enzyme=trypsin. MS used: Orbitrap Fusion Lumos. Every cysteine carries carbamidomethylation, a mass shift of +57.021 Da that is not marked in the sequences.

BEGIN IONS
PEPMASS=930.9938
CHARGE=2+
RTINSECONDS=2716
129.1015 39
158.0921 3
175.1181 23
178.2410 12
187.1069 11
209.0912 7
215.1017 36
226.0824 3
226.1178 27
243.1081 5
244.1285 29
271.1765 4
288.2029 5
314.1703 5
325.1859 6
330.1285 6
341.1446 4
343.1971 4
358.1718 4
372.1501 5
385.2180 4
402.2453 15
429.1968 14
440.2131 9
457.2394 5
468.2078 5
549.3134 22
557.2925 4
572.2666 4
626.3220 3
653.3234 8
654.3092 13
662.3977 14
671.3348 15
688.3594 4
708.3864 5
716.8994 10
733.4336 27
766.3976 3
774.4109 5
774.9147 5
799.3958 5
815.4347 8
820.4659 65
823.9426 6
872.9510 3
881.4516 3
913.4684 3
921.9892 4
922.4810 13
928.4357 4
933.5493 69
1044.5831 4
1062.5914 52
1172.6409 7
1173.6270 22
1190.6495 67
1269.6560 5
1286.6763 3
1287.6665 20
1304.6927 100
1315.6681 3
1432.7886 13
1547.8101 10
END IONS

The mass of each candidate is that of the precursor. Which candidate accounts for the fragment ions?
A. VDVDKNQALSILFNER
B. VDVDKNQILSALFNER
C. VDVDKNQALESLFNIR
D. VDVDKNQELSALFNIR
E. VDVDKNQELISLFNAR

D; VDVDKNQELSALFNIR. Match counts for b and y ions: 16 for A, 16 for B, 20 for C, 24 for D and 19 for E.

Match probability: 99%
Peak annotations: 175.1181: y1, 288.2029: y2, 402.2453: y3, 549.3134: y4, 662.3977: y5, 733.4336: y6, 820.4659: y7, 933.5493: y8, 1062.5914: y9, 1190.6495: y10, 1304.6927: y11, 1432.7886: y12, 716.8994: y12 2+, 1547.8101: y13, 774.4109: y13 2+, 823.9426: y14 2+, 881.4516: y15 2+, 215.1017: b2, 314.1703: b3, 429.1968: b4, 557.2925: b5, 671.3348: b6, 799.3958: b7, 928.4357: b8, 158.0921: y1-NH3, 271.1765: y2-NH3, 385.2180: y3-NH3, 1044.5831: y9-H2O, 1172.6409: y10-H2O, 1173.6270: y10-NH3, 1286.6763: y11-H2O, 1287.6665: y11-NH3, 708.3864: y12-NH3 2+, 815.4347: y14-NH3 2+, 872.9510: y15-NH3 2+, 653.3234: b6-H2O, 654.3092: b6-NH3, 187.1069: a2, 921.9892: parent-H2O 2+, 922.4810: parent-NH3 2+, 243.1081: internal-NQ, 244.1285: internal-DK, 330.1285: internal-DVD, 343.1971: internal-VDK, 358.1718: internal-DKN, 372.1501: internal-NQE, 457.2394: internal-VDKN, 774.9147: y13 2+ isotope